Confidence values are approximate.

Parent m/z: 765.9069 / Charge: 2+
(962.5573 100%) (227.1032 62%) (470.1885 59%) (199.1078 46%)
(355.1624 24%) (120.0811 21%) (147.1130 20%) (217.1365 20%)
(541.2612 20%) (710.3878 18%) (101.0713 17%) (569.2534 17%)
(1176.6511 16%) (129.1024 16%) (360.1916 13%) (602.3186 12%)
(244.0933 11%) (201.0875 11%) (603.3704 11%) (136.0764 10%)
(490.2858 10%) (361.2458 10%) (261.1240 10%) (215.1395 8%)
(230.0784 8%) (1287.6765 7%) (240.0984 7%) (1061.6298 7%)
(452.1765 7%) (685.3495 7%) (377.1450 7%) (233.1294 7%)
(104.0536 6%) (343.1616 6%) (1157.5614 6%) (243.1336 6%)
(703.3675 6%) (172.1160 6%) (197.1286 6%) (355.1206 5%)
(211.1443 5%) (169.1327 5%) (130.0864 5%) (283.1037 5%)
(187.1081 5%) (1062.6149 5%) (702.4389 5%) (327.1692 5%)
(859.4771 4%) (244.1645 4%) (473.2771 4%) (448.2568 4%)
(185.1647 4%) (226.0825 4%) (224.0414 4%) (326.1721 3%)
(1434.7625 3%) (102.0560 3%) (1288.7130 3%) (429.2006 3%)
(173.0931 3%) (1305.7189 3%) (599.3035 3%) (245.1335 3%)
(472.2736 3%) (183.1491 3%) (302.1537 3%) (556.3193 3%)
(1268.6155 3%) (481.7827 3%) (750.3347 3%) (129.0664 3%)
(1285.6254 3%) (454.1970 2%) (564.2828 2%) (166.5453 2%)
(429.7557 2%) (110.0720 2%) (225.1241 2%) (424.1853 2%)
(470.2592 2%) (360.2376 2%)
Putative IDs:
* PEQDVPYVLETIK, 99%
Mass error: +1.0 ppm
Matched intensity: 72%
Cleavages seen: 9 of 12
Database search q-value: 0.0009
Protein match: Uroporphyrinogen decarboxylase (hemE, P32395)
Taxon: Bacillus subtilis
Order taken from the database: P1-E2, P6-Y7, T11-I12
Peak annotations:
m/z 101.0713: Imm-Q
m/z 102.0560: Imm-E
m/z 129.1024: y1-18
m/z 130.0864: y1-17
m/z 136.0764: Imm-Y
m/z 147.1130: y1
m/z 169.1327: internal VP-28
m/z 197.1286: internal VP
m/z 199.1078: a2
m/z 215.1395: internal TI
m/z 225.1241: internal LE-18
m/z 227.1032: b2
m/z 233.1294: internal PY-28
m/z 243.1336: internal LE
m/z 244.0933: internal QD
m/z 261.1240: internal PY
m/z 327.1692: a3
m/z 343.1616: internal QDV
m/z 355.1624: b3
m/z 360.1916: internal VPY
m/z 361.2458: y3
m/z 452.1765: b4-18
m/z 470.1885: b4
m/z 472.2736: y4-18
m/z 473.2771: internal PYVL
m/z 481.7827: y8^2
m/z 490.2858: y4
m/z 541.2612: a5
m/z 569.2534: b5
m/z 602.3186: internal PYVLE
m/z 603.3704: y5
m/z 702.4389: y6
m/z 703.3675: internal PYVLET
m/z 962.5573: y8
m/z 1061.6298: y9
m/z 1176.6511: y10
m/z 1287.6765: y11-17

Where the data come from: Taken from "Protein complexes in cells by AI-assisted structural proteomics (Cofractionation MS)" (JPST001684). Organism(s): Bacillus subtilis subsp. subtilis str. 168. The sample: strain: 168. The peptides come from proteins digested with trypsin. The measurements were made on Q Exactive.